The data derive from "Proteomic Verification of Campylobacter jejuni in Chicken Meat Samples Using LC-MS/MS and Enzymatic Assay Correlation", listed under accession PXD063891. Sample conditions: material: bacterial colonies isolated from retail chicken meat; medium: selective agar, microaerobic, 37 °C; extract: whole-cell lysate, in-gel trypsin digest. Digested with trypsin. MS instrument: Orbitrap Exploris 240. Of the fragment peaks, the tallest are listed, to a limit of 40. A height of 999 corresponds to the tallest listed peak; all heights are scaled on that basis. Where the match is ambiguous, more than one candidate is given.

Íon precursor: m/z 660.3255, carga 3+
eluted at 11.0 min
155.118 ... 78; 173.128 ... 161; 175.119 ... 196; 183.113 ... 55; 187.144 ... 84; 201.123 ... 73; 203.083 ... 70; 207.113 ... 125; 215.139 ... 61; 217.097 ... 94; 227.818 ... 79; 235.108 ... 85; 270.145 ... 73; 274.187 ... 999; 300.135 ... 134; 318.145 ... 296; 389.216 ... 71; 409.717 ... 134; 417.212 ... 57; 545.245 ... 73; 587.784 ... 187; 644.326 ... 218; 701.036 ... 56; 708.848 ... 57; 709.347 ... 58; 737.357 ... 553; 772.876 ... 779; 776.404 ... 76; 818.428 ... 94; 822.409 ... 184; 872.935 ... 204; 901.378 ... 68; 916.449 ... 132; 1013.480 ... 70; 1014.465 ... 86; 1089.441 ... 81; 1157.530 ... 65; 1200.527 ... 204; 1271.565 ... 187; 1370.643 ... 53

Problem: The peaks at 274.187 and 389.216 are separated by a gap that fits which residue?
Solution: The spacing comes out at 115.029. That corresponds to aspartate (D), residue mass 115.027.

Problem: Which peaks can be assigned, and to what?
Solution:
m/z 175.12: y1 +R
m/z 274.19: y2 +V
m/z 389.22: y3 +D
m/z 818.43: y6 +SWR
m/z 409.72: y6++
m/z 587.78: y10++
m/z 644.33: y11++ +L
m/z 708.85: y12++ +E
m/z 737.36: y13++ +G
m/z 772.88: y14++ +A
m/z 822.41: y15++ +V
m/z 872.94: y16++ +T
m/z 916.45: y17++ +S
m/z 235.11: b2 +FS
m/z 1013.48: y8-NH3
m/z 1157.53: y10-NH3
m/z 217.10: b2-H2O
m/z 318.15: b3-H2O
m/z 417.21: b4-H2O
m/z 207.11: a2
m/z 173.13: internal-TV-CO
m/z 183.11: internal-TV-H2O
m/z 201.12: internal-TV
m/z 545.25: internal-DSWR
m/z 709.35: y12++ M+1

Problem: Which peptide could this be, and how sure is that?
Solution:
1. FSTVAGELGSPDSWRDVR - 0.99

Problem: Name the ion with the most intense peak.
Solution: m/z: 274.187 | Ion: y2 | Description: the last 2 residues (VR), charge 1+

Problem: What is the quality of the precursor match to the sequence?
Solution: Computed m/z 660.3254, giving +0.1 ppm error.